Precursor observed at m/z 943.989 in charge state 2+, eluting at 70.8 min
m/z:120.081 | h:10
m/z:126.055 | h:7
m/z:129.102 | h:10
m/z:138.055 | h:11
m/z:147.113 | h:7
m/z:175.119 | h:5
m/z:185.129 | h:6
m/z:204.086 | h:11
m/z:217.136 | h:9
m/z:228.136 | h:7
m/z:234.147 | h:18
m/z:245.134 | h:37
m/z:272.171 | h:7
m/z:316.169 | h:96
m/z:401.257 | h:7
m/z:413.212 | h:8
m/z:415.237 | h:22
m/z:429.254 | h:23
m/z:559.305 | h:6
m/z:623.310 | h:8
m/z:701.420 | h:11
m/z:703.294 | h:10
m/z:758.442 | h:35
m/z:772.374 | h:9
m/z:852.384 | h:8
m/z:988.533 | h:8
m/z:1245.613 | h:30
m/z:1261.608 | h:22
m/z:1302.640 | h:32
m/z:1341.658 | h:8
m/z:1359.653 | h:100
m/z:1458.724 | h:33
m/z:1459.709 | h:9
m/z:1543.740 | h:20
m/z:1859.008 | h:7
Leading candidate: IMALVGGPC[Carbamidomethyl]TEGPGTIVSK, 99%
Theoretical neutral mass: 1885.9642 Da
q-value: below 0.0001
Protein match: Protein transport protein SEC23 (LOC101255494, A0A3Q7GM68)
Position in protein: 306-324
Organism: Solanum lycopersicum
Precursor neutral mass: 1885.963 Da
Ion assignments: y1-18 at 129.10; y1 at 147.11; int. AL at 185.13; a2 at 217.14; y2 at 234.15; b2 at 245.13; b3 at 316.17; a4 at 401.26; int. MALV at 415.24; b4 at 429.25; y12^2 at 623.31; y7 at 701.42; y8 at 758.44; y10 at 988.53; y12 at 1245.61; y13 at 1302.64; y14-18 at 1341.66; y14 at 1359.65; y15 at 1458.72

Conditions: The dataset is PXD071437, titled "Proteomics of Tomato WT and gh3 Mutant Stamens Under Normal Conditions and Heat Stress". Sample organism: Solanum lycopersicum. Conditions of this sample: strain: Micro-Tom; material: stamens from 10 mm floral buds. The sample was digested using trypsin. Instrument of acquisition: Q Exactive.